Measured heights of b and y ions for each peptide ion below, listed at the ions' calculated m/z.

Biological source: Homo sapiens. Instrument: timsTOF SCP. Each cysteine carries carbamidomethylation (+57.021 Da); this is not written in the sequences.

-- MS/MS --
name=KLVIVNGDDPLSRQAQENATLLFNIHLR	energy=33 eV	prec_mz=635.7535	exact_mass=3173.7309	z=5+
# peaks
- (269.6766,834) y(4)²⁺
- (341.2547,999) b(3)
- (400.2323,917) y(6)²⁺
- (425.2619,937) y(3)
- (454.3388,773) b(4)
- (456.7743,741) y(7)²⁺
- (513.3163,752) y(8)²⁺
- (526.2928,731) b(10)²⁺
- (538.3460,258) y(4)
- (553.4072,453) b(5)
- (599.3588,773) y(10)²⁺
- (626.3508,463) b(12)²⁺
- (652.3889,721) y(5)
- (667.4501,402) b(6)
- (768.4307,484) b(14)²⁺
- (799.4573,113) y(6)
- (820.4493,185) y(14)²⁺
- (884.4786,865) y(15)²⁺
- (912.5414,484) y(7)
- (954.5255,463) b(9)
- (1025.6255,227) y(8)

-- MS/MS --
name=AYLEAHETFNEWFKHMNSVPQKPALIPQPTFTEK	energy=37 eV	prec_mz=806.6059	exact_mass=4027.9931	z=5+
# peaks
- (235.1077,890) b(2)
- (276.1554,999) y(2)
- (343.1689,771) b(6)²⁺
- (348.1918,652) b(3)
- (361.6896,815) y(6)²⁺
- (377.2031,402) y(3)
- (474.2453,760) y(8)²⁺
- (477.2344,456) b(4)
- (524.2715,847) y(4)
- (530.7873,695) y(9)²⁺
- (548.2715,467) b(5)
- (588.7697,706) b(10)²⁺
- (625.3192,554) y(5)
- (653.2910,478) b(11)²⁺
- (685.3304,706) b(6)
- (722.3719,999) y(6)
- (746.3306,456) b(12)²⁺
- (799.4510,456) y(14)²⁺
- (814.3730,413) b(7)
- (847.9774,760) y(15)²⁺
- (850.4305,434) y(7)
- (915.4207,510) b(8)
- (947.4833,912) y(8)
- (952.4418,619) b(15)²⁺
- (1060.5674,413) y(9)
- (1168.0337,695) b(19)²⁺

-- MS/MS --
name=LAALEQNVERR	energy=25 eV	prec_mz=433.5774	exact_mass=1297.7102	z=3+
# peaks
- (256.1656,91) b(3)
- (280.1692,353) y(4)²⁺
- (331.2201,231) y(2)
- (401.2199,244) y(6)²⁺
- (460.2627,225) y(3)
- (465.7412,397) y(7)²⁺
- (522.2833,209) y(8)²⁺
- (557.8018,999) y(9)²⁺
- (559.3311,293) y(4)
- (593.3204,546) y(10)²⁺
- (626.3508,119) b(6)
- (673.3740,275) y(5)
- (801.4326,159) y(6)
- (930.4752,128) y(7)

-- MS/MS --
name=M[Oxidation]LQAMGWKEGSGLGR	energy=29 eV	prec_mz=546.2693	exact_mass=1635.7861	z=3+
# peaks
- (389.1853,392) b(3)
- (402.2459,193) y(4)
- (460.2224,321) b(4)
- (523.7725,507) y(10)²⁺
- (546.2994,371) y(6)
- (589.2928,143) y(11)²⁺
- (624.8113,999) y(12)²⁺
- (675.3420,564) y(7)
- (803.4370,264) y(8)
- (989.5163,228) y(9)

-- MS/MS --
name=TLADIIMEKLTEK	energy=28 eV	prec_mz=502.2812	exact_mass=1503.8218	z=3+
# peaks
- (276.1554,456) y(2)
- (401.2031,324) b(4)
- (490.2871,999) y(4)
- (496.2783,456) y(8)²⁺
- (552.8203,605) y(9)²⁺
- (618.3821,377) y(5)
- (747.4247,430) y(6)
- (878.4652,517) y(7)

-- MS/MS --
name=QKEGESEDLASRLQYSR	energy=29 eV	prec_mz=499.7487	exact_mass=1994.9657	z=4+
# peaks
- (394.6747,599) b(7)²⁺
- (425.2143,331) y(3)
- (443.2249,227) b(4)
- (455.2487,923) y(7)²⁺
- (490.7672,999) y(8)²⁺
- (547.3093,999) y(9)²⁺
- (553.2729,76) y(4)
- (604.8228,510) y(10)²⁺
- (666.3569,517) y(5)
- (669.3441,730) y(11)²⁺
- (805.8921,579) y(14)²⁺
- (909.4901,407) y(7)

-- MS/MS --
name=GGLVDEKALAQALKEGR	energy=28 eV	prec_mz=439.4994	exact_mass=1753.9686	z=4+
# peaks
- (361.1830,624) y(3)
- (436.7511,902) y(8)²⁺
- (489.2780,541) y(4)
- (493.2931,777) y(9)²⁺
- (571.2722,555) b(6)
- (602.3621,833) y(5)
- (673.3992,361) y(6)
- (770.4043,999) b(8)
- (883.4883,611) b(9)

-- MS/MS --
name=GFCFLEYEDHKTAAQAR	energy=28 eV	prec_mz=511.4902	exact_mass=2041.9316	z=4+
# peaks
- (246.1561,428) y(2)
- (373.2194,761) y(7)²⁺
- (374.2146,390) y(3)
- (499.2623,647) y(9)²⁺
- (516.2889,361) y(5)
- (563.7836,752) y(10)²⁺
- (617.3365,685) y(6)
- (645.3153,752) y(11)²⁺
- (709.8366,894) y(12)²⁺
- (745.4315,409) y(7)
- (766.3786,999) y(13)²⁺

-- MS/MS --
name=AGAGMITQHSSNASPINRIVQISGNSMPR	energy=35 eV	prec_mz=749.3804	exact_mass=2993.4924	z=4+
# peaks
- (388.1649,861) b(5)
- (403.2122,383) y(3)
- (431.2160,797) y(8)²⁺
- (434.2107,361) b(9)²⁺
- (490.2442,202) y(4)
- (501.2490,468) b(6)
- (578.2642,638) b(12)²⁺
- (602.2966,191) b(7)
- (604.2872,521) y(5)
- (613.7828,659) b(13)²⁺
- (657.2988,999) b(14)²⁺
- (661.3086,542) y(6)
- (730.3552,276) b(8)
- (736.3936,733) y(13)²⁺
- (748.3406,691) y(7)
- (841.4620,617) y(15)²⁺
- (861.4247,244) y(8)
- (920.4965,882) y(17)²⁺
- (989.4833,457) y(9)
- (1003.5154,96) b(20)²⁺
- (1064.5500,510) y(20)²⁺
- (1067.5447,202) b(21)²⁺

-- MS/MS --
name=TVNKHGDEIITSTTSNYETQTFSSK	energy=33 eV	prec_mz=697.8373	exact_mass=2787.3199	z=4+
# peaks
- (234.1448,340) y(2)
- (315.1663,228) b(3)
- (321.1768,400) y(3)
- (376.6879,292) b(7)²⁺
- (399.7032,408) y(7)²⁺
- (441.2092,288) b(8)²⁺
- (443.2613,192) b(4)
- (464.2245,168) y(8)²⁺
- (468.2453,292) y(4)
- (497.7513,771) b(9)²⁺
- (545.7562,340) y(9)²⁺
- (554.2933,451) b(10)²⁺
- (569.2930,623) y(5)
- (580.3202,224) b(5)
- (604.8171,440) b(11)²⁺
- (637.3416,120) b(6)
- (646.2937,164) y(11)²⁺
- (648.3331,412) b(12)²⁺
- (696.8175,268) y(12)²⁺
- (697.3515,747) y(6)
- (698.8570,164) b(13)²⁺
- (749.3808,168) b(14)²⁺
- (752.3686,436) b(7)
- (792.8969,236) b(15)²⁺
- (798.3992,999) y(7)
- (849.9183,316) b(16)²⁺
- (881.4112,360) b(8)
- (927.4418,288) y(8)
- (931.4500,252) b(17)²⁺
- (954.4653,160) y(17)²⁺
- (994.4952,212) b(9)
- (995.9713,176) b(18)²⁺
- (1076.5000,164) y(19)²⁺
- (1090.5051,168) y(9)
- (1107.5793,216) b(10)
- (1204.5481,260) y(10)
- (1208.6270,156) b(11)
- (1237.5878,304) y(22)²⁺
- (1291.5801,104) y(11)
- (1295.6591,80) b(12)
- (1392.6278,36) y(12)

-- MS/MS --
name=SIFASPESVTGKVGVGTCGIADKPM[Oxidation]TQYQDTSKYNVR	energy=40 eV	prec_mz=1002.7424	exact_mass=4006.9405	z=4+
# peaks
- (348.1918,428) b(3)
- (388.2303,666) y(3)
- (419.2289,590) b(4)
- (506.2609,561) b(5)
- (551.2936,561) y(4)
- (679.3886,257) y(5)
- (730.3932,999) b(15)²⁺
- (732.3563,552) b(7)
- (809.4278,799) b(17)²⁺
- (867.4683,304) y(7)
- (982.4952,514) y(8)

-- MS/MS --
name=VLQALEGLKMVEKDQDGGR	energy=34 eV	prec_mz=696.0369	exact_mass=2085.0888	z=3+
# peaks
- (213.1598,198) b(2)
- (289.1619,583) y(3)
- (341.2183,245) b(3)
- (404.1888,385) y(4)
- (412.2554,284) b(4)
- (502.2438,284) y(9)²⁺
- (525.3395,117) b(5)
- (532.2474,999) y(5)
- (567.7640,202) y(10)²⁺
- (631.8115,439) y(11)²⁺
- (647.2744,190) y(6)
- (654.3821,171) b(6)
- (656.3707,187) b(12)²⁺
- (688.3536,175) y(12)²⁺
- (711.4036,187) b(7)
- (716.8643,288) y(13)²⁺
- (720.4182,202) b(13)²⁺
- (775.3693,350) y(7)
- (777.9316,167) b(14)²⁺
- (781.3856,237) y(14)²⁺
- (837.9276,521) y(15)²⁺
- (873.4462,295) y(16)²⁺
- (904.4119,144) y(8)
- (937.4755,498) y(17)²⁺
- (952.5826,144) b(9)
- (994.0175,365) y(18)²⁺
- (1003.4803,198) y(9)
- (1134.5208,175) y(10)
- (1182.6915,74) b(11)

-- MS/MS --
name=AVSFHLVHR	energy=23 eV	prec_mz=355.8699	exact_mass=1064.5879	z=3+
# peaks
- (312.1779,715) y(2)
- (331.1983,999) y(5)²⁺
- (404.7325,839) y(6)²⁺
- (411.2463,728) y(3)
- (524.3303,666) y(4)
- (661.3893,370) y(5)

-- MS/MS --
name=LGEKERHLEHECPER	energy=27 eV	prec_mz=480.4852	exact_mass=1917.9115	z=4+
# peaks
- (304.1616,473) y(2)
- (401.2143,999) y(3)
- (557.2930,660) b(5)
- (561.2449,669) y(4)
- (603.7697,196) y(9)²⁺
- (615.3229,839) b(10)²⁺
- (690.2875,714) y(5)
- (746.3415,580) y(11)²⁺
- (827.3464,178) y(6)